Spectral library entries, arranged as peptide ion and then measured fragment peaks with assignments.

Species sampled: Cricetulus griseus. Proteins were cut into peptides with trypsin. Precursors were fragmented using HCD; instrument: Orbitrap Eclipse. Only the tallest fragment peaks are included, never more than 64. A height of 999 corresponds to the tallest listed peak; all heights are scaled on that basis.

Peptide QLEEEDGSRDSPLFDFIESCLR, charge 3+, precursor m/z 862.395
183.150	75	internal-PL-CO
196.145	136	?
197.128	242	?
201.087	77	?
211.144	101	internal-PL
214.154	384	a2
224.139	113	b2-H2O
225.123	129	b2-NH3
242.150	155	b2
243.135	112	internal-LE
259.092	113	internal-EE
276.134	116	?
300.155	178	?
354.169	105	b3-NH3
417.248	80	?
421.209	252	?
473.239	99	internal-PLFD
478.244	235	y4
530.330	87	?
534.295	113	?
607.284	404	y5
648.343	86	?
655.343	86	?
720.368	329	y6
730.446	143	?
776.416	187	?
850.407	82	y7-NH3
850.882	79	b15-H2O 2+
851.064	74	?
851.378	124	b15-NH3 2+
856.398	999	parent-H2O 3+
867.439	353	y7
898.424	78	?
921.442	354	y16 2+
930.455	105	?
932.521	87	?
947.434	165	?
948.451	221	?
978.954	225	y17 2+
982.461	386	y8
1011.508	132	?
1019.553	120	?
1043.489	261	y18 2+
1098.997	74	y19-H2O 2+
1108.007	320	y19 2+
1110.570	135	?
1129.528	376	y9
1134.573	259	?
1163.517	94	y20-H2O 2+
1172.521	530	y20 2+
1174.040	105	?
1182.596	86	?
1211.487	104	?
1229.066	133	y21 2+
1229.517	295	?
1230.499	111	?
1242.627	80	y10
1290.662	108	?
1339.670	76	y11
1368.648	103	?
1377.712	140	?
1439.643	117	b13-NH3
1440.625	107	?
1702.727	106	?
Confidence: 0.99

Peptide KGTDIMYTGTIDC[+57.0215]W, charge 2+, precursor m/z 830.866
159.091	434	imm(W)
187.108	113	?
188.070	820	?
201.124	96	internal-DI-CO
205.097	487	y1
229.117	174	internal-DI
248.069	190	internal-DC[+57.0215]-CO
257.092	100	?
259.039	96	?
276.065	987	internal-DC[+57.0215]
292.128	133	?
319.123	101	?
341.145	79	?
347.117	176	y2-H2O
348.100	160	?
365.127	999	y2
377.219	88	?
384.187	80	b4-H2O
387.190	131	internal-GTDI
389.142	132	?
402.198	179	b4
405.215	131	?
480.152	229	y3
487.284	91	a5
488.235	85	?
511.753	85	?
515.282	282	b5
525.751	102	b10-H2O 2+
534.758	127	b10 2+
568.293	97	?
582.291	105	b11-H2O 2+
604.308	112	?
618.333	85	?
628.321	77	?
639.806	146	b12-H2O 2+
646.321	413	b6
705.361	84	?
776.390	128	?
781.392	91	a7
791.378	98	b7-H2O
809.386	563	b7
812.427	87	?
852.350	127	y7
892.427	108	b8-H2O
910.430	368	b8
967.454	243	b9
978.491	86	?
1015.421	78	y8
1024.496	96	?
1050.492	437	b10-H2O
1068.499	655	b10
1072.579	106	?
1103.421	122	?
1142.650	500	?
1153.580	101	?
1163.574	338	b11-H2O
1181.586	439	b11
1202.480	132	?
1278.601	129	b12-H2O
1294.660	75	?
1296.610	983	b12
1365.632	83	?
1438.638	102	b13-H2O
1456.639	280	b13
Confidence: 0.99

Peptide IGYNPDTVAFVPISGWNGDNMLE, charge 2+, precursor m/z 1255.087
261.143	53	y2
296.125	56	internal-PDT-H2O
314.134	66	internal-PDT
395.192	54	?
413.200	67	internal-PDTV
448.220	116	b4
484.239	75	internal-PDTVA
509.234	56	?
513.281	49	?
532.175	49	?
541.274	45	internal-PISGW
598.280	64	?
617.231	43	?
631.310	121	internal-PDTVAF
655.319	105	internal-PISGWN
660.298	68	b6
712.364	56	?
714.239	44	?
729.320	57	?
730.379	102	?
743.333	42	b7-H2O
744.316	53	b7-NH3
745.344	61	?
747.331	71	?
761.344	60	b7
765.395	50	?
775.287	63	y7-NH3
792.317	113	y7
818.366	54	?
825.381	54	?
827.372	196	?
842.403	99	b8-H2O
844.440	73	?
845.256	44	?
860.414	163	b8
862.303	75	?
896.404	44	?
913.431	90	?
924.384	82	?
931.450	128	b9
941.405	156	?
958.363	46	?
965.435	57	?
975.399	44	?
978.398	44	y8
1035.410	52	y9
1055.426	105	?
1060.508	91	b10-H2O
1061.495	89	b10-NH3
1064.510	72	?
1072.449	254	?
1078.520	209	b10
1122.451	114	y10
1149.583	42	?
1157.539	45	?
1159.575	114	b11-H2O
1168.506	95	?
1171.520	44	?
1177.587	272	b11
1185.534	152	?
1314.573	78	y12-H2O
1315.564	170	y12-NH3
1332.586	999	y12
1431.655	136	y13
Confidence: 0.99